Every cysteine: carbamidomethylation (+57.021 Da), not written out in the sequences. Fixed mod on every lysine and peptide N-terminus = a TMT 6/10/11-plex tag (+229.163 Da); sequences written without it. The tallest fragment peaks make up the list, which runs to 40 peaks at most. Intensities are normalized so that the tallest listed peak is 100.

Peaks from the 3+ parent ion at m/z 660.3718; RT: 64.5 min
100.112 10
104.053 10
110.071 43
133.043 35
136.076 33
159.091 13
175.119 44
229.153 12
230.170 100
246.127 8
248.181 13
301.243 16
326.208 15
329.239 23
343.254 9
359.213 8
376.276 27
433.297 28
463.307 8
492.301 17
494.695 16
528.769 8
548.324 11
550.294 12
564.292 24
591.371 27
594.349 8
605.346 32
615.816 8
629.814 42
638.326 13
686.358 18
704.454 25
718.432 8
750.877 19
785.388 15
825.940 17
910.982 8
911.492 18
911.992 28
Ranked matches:
#1 VYVLPPSRDEMSK (0.99)
Modifications: only the fixed ones
Molecular formula: C83[13C]8H149N19[15N]2O25S
Calculated monoisotopic mass: 1978.0963 Da
Mass error: -1.4 ppm
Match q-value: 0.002
Precursor neutral mass: 1978.094 Da
Peptide ends: one end was not made by the enzyme
Order not shown by the fragments: P5-E10
Peak labels: 104.053 is imm(M), 136.076 is imm(Y), 230.170 is cleaved tag, 301.243 is a1, 329.239 is b1, 376.276 is y1, 463.307 is y2, 492.301 is b2, 591.371 is b3, 594.349 is y3, 629.814 is y9-NH3++, 638.326 is y9++, 686.358 is y10-NH3++, 704.454 is b4, 825.940 is y12++

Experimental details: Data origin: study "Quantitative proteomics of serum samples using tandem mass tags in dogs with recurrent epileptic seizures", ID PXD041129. organism=Canis lupus. Protein cleavage by trypsin. Spectra from Q Exactive.